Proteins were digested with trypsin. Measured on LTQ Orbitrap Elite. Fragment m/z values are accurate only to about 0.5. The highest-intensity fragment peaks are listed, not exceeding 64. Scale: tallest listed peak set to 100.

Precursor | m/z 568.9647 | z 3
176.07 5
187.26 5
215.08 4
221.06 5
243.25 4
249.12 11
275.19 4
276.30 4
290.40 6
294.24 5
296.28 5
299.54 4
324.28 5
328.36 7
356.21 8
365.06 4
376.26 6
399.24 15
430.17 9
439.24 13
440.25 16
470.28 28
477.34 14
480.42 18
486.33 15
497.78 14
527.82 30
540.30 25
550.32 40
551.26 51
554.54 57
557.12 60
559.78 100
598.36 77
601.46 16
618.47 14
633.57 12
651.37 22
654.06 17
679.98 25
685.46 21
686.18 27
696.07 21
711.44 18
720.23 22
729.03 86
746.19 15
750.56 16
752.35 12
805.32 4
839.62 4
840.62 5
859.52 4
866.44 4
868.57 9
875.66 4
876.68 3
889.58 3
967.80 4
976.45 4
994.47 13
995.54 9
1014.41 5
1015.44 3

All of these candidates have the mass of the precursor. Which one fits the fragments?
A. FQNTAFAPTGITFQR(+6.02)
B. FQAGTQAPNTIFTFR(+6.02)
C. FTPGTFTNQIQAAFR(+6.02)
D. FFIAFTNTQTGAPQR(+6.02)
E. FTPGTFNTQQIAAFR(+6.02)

The answer is C. The counts of b and y ions that match are 2 for A, 6 for B, 18 for C, 2 for D and 14 for E.

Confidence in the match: near certain
Assigned peaks: y2 328.36, y3 399.24, y4 470.28, y5 598.36, y6 711.44, y6^2 356.21, y7 839.62, y8^2 477.34, y9^2 527.82, y10^2 601.46, y13^2 729.03, b2 249.12, b6 651.37, b7 752.35, b8 866.44, b9 994.47, b9^2 497.78, b10^2 554.54, b11^2 618.47, b12^2 654.06, b5-H2O 486.33, b9-H2O 976.45, a2 221.06, b9 iso1 995.54